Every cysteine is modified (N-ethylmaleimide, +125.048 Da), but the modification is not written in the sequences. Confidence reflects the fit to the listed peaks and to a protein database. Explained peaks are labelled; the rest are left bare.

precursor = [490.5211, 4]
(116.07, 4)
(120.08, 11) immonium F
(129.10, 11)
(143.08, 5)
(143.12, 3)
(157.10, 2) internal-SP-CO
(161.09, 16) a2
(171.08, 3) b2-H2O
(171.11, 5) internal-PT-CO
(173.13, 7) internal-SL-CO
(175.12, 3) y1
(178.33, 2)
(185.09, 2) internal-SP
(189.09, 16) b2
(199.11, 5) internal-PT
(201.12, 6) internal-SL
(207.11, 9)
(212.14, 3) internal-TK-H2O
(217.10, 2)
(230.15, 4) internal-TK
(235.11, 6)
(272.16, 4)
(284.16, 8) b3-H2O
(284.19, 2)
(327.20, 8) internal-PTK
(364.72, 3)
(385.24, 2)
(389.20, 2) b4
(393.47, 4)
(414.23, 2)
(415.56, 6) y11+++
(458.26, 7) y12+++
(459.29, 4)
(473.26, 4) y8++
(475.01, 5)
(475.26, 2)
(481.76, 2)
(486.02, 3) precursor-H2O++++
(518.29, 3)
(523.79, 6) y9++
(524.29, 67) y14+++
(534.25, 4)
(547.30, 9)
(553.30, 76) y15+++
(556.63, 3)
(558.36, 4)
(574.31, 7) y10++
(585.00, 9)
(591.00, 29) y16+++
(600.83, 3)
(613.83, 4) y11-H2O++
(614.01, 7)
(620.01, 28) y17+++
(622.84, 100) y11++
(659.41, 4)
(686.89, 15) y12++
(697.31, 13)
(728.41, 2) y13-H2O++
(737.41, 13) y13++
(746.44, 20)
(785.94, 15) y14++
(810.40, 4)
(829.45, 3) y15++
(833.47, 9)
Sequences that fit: {"TSLSPTKPTTFATPRPTR": "high"}
Modified residues: none
Molecular formula: C86H143N25O27
Calculated mass: 1958.0585 Da
Error: -1.6 ppm
Backbone bonds with an ion: 11 of 17
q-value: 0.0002
Residues the ladder does not order: F11-T17

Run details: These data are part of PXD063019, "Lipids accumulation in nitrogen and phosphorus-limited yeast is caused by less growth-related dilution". Species in the dataset: Yarrowia lipolytica and Rhodotorula toruloides. The peptides result from digestion with trypsin. Frag. method: HCD.